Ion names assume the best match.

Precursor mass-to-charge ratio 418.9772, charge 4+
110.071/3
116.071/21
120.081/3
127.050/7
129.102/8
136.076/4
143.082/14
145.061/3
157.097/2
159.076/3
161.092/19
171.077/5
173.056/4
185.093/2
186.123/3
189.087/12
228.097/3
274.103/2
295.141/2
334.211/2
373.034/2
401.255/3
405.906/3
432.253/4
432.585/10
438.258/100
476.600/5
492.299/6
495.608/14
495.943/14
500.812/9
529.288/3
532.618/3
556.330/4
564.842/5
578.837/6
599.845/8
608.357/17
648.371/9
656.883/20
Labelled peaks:
500.812 → y8^2+
334.211 → y8^3+
564.842 → y9^2+ +Q
608.357 → y10^2+ +S
405.906 → y10^3+
656.883 → y11^2+ +P
438.258 → y11^3+
476.600 → y12^3+ +D
495.608 → y13^3+ +G
529.288 → y14^3+ +T
189.087 → b2 +ST
492.299 → y8-NH3^2+
556.330 → y9-NH3^2+
599.845 → y10-NH3^2+
648.371 → y11-NH3^2+
171.077 → b2-H2O
228.097 → b3-H2O
161.092 → a2
145.061 → GD-CO internal
157.097 → PS-CO internal
159.076 → TG internal
173.056 → GD internal
185.093 → PS internal
274.103 → TGD internal
120.081 → immonium F
495.943 → y13^3+ 13C
Proposed peptide: STGDPSQPVRLFRGR [very high, 99%]
Chemical formula: C71H117N25O22
Precursor error: -0.5 ppm
Intensity explained: 76%
Taxon: Homo sapiens
Precursor neutral mass: 1671.880 Da

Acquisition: Species listed for the study: Escherichia coli and Homo sapiens. Experimental condition: strain: A549; material: cells. No digest: the peptides were measured without adding a protease. Which instrument and fragmentation? Orbitrap Exploris 480 and HCD.